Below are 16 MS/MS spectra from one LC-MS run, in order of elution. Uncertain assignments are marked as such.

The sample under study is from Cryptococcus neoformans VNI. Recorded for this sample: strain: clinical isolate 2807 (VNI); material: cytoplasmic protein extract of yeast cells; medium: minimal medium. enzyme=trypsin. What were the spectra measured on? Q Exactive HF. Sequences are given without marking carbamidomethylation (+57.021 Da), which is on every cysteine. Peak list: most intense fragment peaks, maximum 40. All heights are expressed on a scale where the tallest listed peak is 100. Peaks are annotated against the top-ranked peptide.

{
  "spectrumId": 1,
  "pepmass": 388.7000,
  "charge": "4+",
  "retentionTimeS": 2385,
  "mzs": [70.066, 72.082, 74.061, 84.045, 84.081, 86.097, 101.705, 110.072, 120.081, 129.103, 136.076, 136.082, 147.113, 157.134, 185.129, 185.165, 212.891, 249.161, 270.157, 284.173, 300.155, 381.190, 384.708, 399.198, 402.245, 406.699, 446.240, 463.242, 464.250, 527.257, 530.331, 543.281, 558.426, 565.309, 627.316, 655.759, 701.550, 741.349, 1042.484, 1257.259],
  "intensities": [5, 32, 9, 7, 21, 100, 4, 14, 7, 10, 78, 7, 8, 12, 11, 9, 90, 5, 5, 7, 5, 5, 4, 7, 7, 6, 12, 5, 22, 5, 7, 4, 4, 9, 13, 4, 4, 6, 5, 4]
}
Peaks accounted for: 147.113 y1 +K, 74.061 y1^2+, 284.173 y2 +H, 399.198 y3 +D, 527.257 y4 +Q, 741.349 y6 +DV, 406.699 y7^2+ +A, 463.242 y8^2+ +L, 464.250 b4, 627.316 b5 +Y, 129.103 y1-18, 381.190 y3-18, 446.240 b4-18, 157.134 int LA-28, 185.129 int LA, 300.155 int LAD, 72.082 immonium V, 84.045 immonium Q-17, 84.081 immonium K-17, 86.097 immonium L/I, 110.072 immonium H, 136.076 immonium Y
Proposed sequence: KAYTYLADVQDHK
Assignment confidence: 0.99

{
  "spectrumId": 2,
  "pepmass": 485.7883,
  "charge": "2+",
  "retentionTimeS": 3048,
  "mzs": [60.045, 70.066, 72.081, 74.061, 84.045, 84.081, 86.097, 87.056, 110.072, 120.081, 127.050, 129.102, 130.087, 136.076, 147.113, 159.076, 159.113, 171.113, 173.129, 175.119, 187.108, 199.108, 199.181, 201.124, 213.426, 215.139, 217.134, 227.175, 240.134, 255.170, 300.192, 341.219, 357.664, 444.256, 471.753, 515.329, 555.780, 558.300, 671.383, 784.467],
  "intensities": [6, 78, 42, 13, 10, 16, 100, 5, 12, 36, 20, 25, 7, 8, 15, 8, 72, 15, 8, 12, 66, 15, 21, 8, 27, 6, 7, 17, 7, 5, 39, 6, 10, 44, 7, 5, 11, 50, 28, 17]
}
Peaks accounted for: 175.119 y1 +R, 444.256 y4 +PTA, 558.300 y5 +N, 671.383 y6 +L, 784.467 y7 +L, 187.108 b2 +SV, 300.192 b3 +L, 60.045 a1, 159.113 a2, 171.113 int PT-28, 199.108 int PT, 199.181 int LL-28, 227.175 int LL, 341.219 int LLN, 70.066 immonium P, 72.081 immonium V, 74.061 immonium T, 86.097 immonium L/I, 87.056 immonium N
Proposed sequence: SVLLNPTAR
Assignment confidence: 0.99

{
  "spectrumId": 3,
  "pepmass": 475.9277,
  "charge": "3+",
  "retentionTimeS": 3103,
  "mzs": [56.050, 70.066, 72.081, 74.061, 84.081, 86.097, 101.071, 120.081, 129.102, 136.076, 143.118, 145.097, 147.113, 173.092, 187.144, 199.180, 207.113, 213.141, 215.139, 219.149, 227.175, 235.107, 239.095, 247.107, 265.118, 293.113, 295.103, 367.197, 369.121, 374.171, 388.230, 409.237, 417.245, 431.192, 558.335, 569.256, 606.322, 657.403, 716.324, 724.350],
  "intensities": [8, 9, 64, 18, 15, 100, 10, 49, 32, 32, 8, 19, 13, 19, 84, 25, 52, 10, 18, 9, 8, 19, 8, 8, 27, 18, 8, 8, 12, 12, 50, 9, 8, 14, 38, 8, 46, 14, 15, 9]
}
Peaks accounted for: 147.113 y1 +K, 74.061 y1^2+, 606.322 y12^2+, 215.139 b2 +TL, 129.102 y1-18, 187.144 a2, 72.081 immonium V, 84.081 immonium K-17, 86.097 immonium L/I
Proposed sequence: TLGNDTHGLLVGTK
Assignment confidence: 0.60

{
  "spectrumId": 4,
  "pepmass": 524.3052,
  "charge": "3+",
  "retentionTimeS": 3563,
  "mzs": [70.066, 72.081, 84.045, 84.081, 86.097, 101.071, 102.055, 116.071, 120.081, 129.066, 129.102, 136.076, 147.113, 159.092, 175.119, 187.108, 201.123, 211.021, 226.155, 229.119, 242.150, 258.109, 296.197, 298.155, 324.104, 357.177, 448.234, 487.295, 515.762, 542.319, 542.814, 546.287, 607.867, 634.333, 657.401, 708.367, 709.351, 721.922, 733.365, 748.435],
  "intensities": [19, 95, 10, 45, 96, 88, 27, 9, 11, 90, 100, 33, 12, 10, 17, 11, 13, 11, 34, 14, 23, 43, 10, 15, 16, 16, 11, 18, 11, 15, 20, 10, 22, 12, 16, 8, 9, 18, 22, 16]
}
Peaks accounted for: 175.119 y1 +R, 748.435 y6, 487.295 y8^2+ +PK, 607.867 y10^2+ +IQ, 657.401 y11^2+ +V, 721.922 y12^2+ +E, 129.066 b2 +GA, 258.109 b3 +E, 357.177 b4 +V, 542.319 y9-18^2+, 542.814 y9-17^2+, 101.071 a2, 201.123 int EV-28, 226.155 int PK, 229.119 int EV, 242.150 int IQ, 70.066 immonium P, 72.081 immonium V, 84.045 immonium E-18, 84.081 immonium K-17, 86.097 immonium L/I, 102.055 immonium E, 136.076 immonium Y
Proposed sequence: GAEVIQPKPYVLTR
Assignment confidence: 0.90

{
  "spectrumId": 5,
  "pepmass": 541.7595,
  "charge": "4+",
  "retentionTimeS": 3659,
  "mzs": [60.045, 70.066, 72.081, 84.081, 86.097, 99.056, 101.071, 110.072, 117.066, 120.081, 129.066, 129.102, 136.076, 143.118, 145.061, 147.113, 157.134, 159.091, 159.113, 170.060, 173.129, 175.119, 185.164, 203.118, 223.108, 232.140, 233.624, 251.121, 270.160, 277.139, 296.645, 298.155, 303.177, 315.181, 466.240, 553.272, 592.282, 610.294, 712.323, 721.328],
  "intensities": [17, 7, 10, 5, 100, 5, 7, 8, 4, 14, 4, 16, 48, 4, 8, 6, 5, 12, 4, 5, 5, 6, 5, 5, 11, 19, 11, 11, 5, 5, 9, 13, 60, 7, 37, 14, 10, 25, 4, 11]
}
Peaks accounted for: 175.119 y1 +R, 232.140 y2 +G, 303.177 y3 +A, 466.240 y4 +Y, 233.624 y4^2+, 553.272 y5 +S, 277.139 y5^2+, 610.294 y6 +G, 315.181 b2 +WK, 721.328 b13^2+, 592.282 y6-18, 296.645 y6-18^2+, 298.155 b2-17, 712.323 b13-18^2+, 117.066 int GS-28, 129.066 int GA, 145.061 int GS, 60.045 immonium S, 70.066 immonium P, 84.081 immonium K-17, 86.097 immonium L/I, 101.071 immonium Q, 110.072 immonium H, 120.081 immonium F, 136.076 immonium Y, 159.091 immonium W
Proposed sequence: WKGAEDFQHPSTGLGSYAGR
Assignment confidence: 0.90

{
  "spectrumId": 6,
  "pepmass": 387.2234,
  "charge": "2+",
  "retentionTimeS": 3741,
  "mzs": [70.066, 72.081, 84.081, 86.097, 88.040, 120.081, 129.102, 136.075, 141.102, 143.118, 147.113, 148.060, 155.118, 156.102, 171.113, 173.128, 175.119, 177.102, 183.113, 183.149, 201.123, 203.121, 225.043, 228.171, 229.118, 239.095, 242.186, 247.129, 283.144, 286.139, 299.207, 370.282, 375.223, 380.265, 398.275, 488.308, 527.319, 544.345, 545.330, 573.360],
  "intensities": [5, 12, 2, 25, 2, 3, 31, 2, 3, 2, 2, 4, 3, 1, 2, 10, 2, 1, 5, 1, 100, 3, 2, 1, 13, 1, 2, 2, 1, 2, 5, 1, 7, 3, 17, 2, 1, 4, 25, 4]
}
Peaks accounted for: 148.060 y1 +E, 247.129 y2 +V, 375.223 y3 +K, 488.308 y4 +L, 545.330 y5 +G, 229.118 b2 +DL, 286.139 b3 +G, 527.319 b5 +LK, 88.040 a1, 201.123 a2, 143.118 int LG-28, 171.113 int LG, 228.171 int KV, 242.186 int LK, 299.207 int GLK, 398.275 int GLKV, 72.081 immonium V, 84.081 immonium K-17, 86.097 immonium L/I
Proposed sequence: DLGLKVE
Assignment confidence: 0.95

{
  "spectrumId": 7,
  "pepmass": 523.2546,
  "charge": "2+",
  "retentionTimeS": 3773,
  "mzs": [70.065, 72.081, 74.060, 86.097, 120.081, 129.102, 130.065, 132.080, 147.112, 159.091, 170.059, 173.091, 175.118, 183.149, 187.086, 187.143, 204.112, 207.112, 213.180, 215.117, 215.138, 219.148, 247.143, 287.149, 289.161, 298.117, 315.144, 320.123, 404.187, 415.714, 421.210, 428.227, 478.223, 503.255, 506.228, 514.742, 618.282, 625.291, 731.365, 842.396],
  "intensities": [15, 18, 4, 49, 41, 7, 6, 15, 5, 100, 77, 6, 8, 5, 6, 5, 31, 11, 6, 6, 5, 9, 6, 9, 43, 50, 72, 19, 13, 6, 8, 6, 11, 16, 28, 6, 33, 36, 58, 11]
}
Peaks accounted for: 175.118 y1 +R, 289.161 y2 +N, 404.187 y3 +D, 503.255 y4 +V, 618.282 y5 +D, 731.365 y6 +I, 315.144 b2 +WQ, 428.227 b3 +I, 842.396 y7-17, 421.210 y7-18^2+, 298.117 b2-17, 625.291 b5-17, 287.149 a2, 514.742 prec-17^2+, 72.081 immonium V, 86.097 immonium L/I, 159.091 immonium W
Proposed sequence: WQIDVDNR
Assignment confidence: 0.99

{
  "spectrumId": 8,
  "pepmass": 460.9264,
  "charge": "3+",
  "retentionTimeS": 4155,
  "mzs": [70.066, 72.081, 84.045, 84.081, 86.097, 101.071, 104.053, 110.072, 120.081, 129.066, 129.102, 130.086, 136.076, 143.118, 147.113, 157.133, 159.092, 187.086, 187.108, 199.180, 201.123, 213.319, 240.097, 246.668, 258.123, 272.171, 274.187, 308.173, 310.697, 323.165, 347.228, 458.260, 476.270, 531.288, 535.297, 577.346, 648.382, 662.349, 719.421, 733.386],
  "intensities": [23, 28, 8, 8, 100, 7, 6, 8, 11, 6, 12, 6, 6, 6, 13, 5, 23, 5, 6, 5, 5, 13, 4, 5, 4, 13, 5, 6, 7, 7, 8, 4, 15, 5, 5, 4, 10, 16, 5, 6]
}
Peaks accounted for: 147.113 y1 +K, 347.228 y3 +TV, 476.270 y4 +E, 662.349 y5 +W, 733.386 y6 +A, 308.173 b3 +LGH, 577.346 b6 +LVG, 648.382 b7 +A, 719.421 b8 +A, 129.102 y1-18, 130.086 y1-17, 458.260 y4-18, 323.165 y5-17^2+, 143.118 a2, 101.071 int GA-28, 129.066 int GA, 201.123 int TV, 258.123 int AW, 72.081 immonium V, 84.045 immonium E-18, 84.081 immonium K-17, 86.097 immonium L/I, 110.072 immonium H, 159.092 immonium W
Proposed sequence: LGHLVGAAWETVK
Assignment confidence: 0.99

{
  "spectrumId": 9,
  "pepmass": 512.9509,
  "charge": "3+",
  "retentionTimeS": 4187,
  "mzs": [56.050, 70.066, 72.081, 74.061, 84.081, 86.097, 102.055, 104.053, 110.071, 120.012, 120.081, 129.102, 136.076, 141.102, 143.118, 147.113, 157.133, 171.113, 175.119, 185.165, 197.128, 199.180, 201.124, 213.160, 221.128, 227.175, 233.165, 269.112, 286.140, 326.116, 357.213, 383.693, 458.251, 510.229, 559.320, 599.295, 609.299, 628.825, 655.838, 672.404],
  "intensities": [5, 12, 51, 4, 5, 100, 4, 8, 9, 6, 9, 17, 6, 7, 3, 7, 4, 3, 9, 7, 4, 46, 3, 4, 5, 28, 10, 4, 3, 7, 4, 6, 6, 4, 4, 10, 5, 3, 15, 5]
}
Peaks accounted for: 175.119 y1 +R, 599.295 y11^2+, 655.838 y12^2+ +L, 227.175 b2 +LL, 199.180 a2, 143.118 int LG-28, 171.113 int LG, 286.140 int LGD, 72.081 immonium V, 74.061 immonium T, 86.097 immonium L/I, 102.055 immonium E, 110.071 immonium H
Proposed sequence: LLLGDVEGHTEVVR
Assignment confidence: 0.60

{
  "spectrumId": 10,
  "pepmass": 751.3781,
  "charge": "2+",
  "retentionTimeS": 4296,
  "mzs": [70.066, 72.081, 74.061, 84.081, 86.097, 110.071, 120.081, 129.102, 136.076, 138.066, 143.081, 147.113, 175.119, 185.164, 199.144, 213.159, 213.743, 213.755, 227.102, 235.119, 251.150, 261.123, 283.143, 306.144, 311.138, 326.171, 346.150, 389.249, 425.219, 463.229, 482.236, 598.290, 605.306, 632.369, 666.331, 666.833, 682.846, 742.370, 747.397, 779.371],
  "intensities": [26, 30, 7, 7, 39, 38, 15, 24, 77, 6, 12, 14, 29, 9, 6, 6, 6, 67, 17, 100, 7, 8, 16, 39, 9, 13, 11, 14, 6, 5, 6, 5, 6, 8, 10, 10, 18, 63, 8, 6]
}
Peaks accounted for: 175.119 y1 +R, 605.306 y5, 779.371 y7 +SS, 682.846 y12^2+, 235.119 b2 +HP, 463.229 b4 +EV, 346.150 b3-18, 742.370 prec-18^2+, 227.102 int PE, 326.171 int PEV, 70.066 immonium P, 72.081 immonium V, 86.097 immonium L/I, 110.071 immonium H, 120.081 immonium F
Proposed sequence: HPEVFLSSGIMER
Assignment confidence: 0.99

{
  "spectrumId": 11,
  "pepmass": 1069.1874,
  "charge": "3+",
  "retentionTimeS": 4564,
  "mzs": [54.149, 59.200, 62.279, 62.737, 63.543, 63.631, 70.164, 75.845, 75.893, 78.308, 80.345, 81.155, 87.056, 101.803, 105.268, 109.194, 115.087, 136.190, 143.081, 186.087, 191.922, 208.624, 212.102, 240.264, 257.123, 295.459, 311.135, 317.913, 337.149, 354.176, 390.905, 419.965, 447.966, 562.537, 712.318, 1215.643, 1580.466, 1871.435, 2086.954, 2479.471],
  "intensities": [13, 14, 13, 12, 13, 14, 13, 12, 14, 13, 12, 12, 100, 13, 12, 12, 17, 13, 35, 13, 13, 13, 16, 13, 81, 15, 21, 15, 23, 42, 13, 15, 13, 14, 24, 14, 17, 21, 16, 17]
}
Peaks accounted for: 143.081 b2 +AA, 257.123 b3 +N, 354.176 b4 +P, 337.149 b4-17, 115.087 a2, 186.087 int GAG, 87.056 immonium N
Proposed sequence: AANPPSGDQPLNPQDGAGAGNPEGDRYVISIK
Assignment confidence: 0.60

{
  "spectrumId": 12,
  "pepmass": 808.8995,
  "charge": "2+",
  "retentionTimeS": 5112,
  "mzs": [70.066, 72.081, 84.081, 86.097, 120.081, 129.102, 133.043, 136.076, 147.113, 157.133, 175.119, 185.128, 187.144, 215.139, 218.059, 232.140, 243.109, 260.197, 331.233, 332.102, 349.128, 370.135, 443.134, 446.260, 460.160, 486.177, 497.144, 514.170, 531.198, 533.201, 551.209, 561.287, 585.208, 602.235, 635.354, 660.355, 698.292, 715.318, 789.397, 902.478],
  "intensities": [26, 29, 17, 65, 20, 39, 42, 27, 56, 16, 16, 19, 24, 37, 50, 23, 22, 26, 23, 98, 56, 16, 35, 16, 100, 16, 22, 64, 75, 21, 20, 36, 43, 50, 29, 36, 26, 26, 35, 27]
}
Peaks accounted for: 147.113 y1 +K, 260.197 y2 +L, 331.233 y3 +A, 446.260 y4 +D, 561.287 y5 +D, 660.355 y6 +V, 789.397 y7 +E, 902.478 y8 +L, 218.059 b2 +CG, 332.102 b3 +N, 460.160 b4 +Q, 531.198 b5 +A, 602.235 b6 +A, 715.318 b7 +I, 129.102 y1-18, 443.134 b4-17, 514.170 b5-17, 585.208 b6-17, 698.292 b7-17, 133.043 a1, 157.133 int AI-28, 185.128 int AI, 243.109 int NQ, 72.081 immonium V, 84.081 immonium K-17, 86.097 immonium L/I
Proposed sequence: CGNQAAILEVDDALK
Assignment confidence: 0.99

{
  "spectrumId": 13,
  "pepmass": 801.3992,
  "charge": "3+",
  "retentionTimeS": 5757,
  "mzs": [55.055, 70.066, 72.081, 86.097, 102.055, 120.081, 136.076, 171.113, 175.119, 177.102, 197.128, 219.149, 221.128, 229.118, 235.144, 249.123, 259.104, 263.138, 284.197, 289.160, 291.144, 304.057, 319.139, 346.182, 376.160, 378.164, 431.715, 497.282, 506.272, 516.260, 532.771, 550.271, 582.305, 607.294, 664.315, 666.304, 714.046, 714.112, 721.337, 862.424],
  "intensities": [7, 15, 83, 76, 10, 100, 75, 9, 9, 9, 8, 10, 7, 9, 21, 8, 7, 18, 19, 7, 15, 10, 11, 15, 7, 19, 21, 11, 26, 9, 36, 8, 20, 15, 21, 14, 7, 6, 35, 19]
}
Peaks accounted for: 175.119 y1 +R, 506.272 y4 +PFS, 666.304 y5 +C, 862.424 y7 +PV, 431.715 y7^2+, 171.113 b2 +IG, 532.771 b11^2+, 582.305 b12^2+ +V, 197.128 int PV, 229.118 int EV, 235.144 int VY-28, 263.138 int VY, 378.164 int YVD, 70.066 immonium P, 72.081 immonium V, 86.097 immonium L/I, 102.055 immonium E, 120.081 immonium F, 136.076 immonium Y
Proposed sequence: IGAAHSPSTLEVYVDPVCPFSR
Assignment confidence: 0.90

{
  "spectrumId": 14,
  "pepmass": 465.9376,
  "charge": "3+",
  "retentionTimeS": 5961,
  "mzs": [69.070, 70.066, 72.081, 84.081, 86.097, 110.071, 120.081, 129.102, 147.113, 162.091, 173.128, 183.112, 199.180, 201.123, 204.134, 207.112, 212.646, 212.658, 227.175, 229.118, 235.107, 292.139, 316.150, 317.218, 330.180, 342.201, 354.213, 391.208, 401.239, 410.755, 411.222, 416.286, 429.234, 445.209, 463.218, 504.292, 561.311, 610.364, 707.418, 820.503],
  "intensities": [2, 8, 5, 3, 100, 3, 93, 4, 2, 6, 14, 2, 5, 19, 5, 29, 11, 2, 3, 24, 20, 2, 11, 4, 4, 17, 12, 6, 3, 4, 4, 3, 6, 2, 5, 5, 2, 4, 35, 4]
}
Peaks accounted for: 147.113 y1 +K, 204.134 y2 +G, 317.218 y3 +L, 416.286 y4 +V, 610.364 y6 +GH, 707.418 y7 +P, 354.213 y7^2+, 820.503 y8 +L, 410.755 y8^2+, 235.107 b2 +FS, 463.218 b4 +ID, 129.102 y1-18, 330.180 b3-18, 445.209 b4-18, 207.112 a2, 173.128 int SI-28, 183.112 int SI-18, 199.180 int IL-28, 201.123 int SI, 227.175 int IL, 229.118 int ID, 292.139 int PGH, 316.150 int SID, 342.201 int IDI, 391.208 int PGHV, 429.234 int SIDI, 504.292 int PGHVL, 561.311 int PGHVLG, 70.066 immonium P, 72.081 immonium V, 84.081 immonium K-17, 86.097 immonium L/I, 110.071 immonium H, 120.081 immonium F
Proposed sequence: FSIDILPGHVLGK
Assignment confidence: 0.99

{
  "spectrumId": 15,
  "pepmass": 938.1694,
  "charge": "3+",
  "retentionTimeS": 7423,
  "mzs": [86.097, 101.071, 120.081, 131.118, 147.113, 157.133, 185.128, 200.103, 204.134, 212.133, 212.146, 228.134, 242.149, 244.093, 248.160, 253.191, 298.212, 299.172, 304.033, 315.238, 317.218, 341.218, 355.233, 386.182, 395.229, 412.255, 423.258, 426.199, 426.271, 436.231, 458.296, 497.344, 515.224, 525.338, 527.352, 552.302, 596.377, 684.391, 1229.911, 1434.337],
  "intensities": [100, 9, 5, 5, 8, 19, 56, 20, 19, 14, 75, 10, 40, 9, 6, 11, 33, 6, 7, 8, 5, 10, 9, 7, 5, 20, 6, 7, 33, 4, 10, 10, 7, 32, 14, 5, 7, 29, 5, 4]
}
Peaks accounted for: 147.113 y1 +K, 423.258 y3 +YL, 212.133 y3^2+, 552.302 y4 +E, 185.128 b2 +AL, 298.212 b3 +I, 426.271 b4 +Q, 525.338 b5 +V, 596.377 b6 +A, 157.133 a2, 497.344 a5, 228.134 int QV, 242.149 int IQ, 299.172 int QVA, 341.218 int IQV, 355.233 int LIQ, 412.255 int IQVA, 436.231 int AHNL, 86.097 immonium L/I, 101.071 immonium Q
Proposed sequence: ALIQVATIDYEAHNLQGNPVIEYLK
Assignment confidence: 0.90
Looks chimeric with: AQWESLFETVPEPLTK (2+, m/z 937.98): 200.103 b2, 248.160 y2, 386.182 b3, 458.296 y4, 515.224 b4, 684.391 y6

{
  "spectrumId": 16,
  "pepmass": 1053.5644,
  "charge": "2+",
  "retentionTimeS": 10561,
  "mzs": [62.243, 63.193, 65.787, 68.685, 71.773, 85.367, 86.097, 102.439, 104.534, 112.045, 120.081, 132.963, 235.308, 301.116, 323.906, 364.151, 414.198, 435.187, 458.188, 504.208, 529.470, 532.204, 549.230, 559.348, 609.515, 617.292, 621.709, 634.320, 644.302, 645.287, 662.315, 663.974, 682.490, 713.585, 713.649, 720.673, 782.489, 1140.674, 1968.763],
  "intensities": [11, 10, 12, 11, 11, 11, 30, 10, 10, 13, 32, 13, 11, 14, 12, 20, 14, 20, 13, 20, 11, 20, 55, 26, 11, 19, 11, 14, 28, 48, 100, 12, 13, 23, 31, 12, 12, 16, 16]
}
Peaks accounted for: 559.348 y5, 364.151 b3 +FTD, 435.187 b4 +A, 549.230 b5 +N, 662.315 b6 +I, 532.204 b5-17, 644.302 b6-18, 645.287 b6-17, 634.320 a6, 301.116 int DAN, 414.198 int DANI, 86.097 immonium L/I, 120.081 immonium F
Proposed sequence: FTDANIPQAYEALILDALK
Assignment confidence: 0.90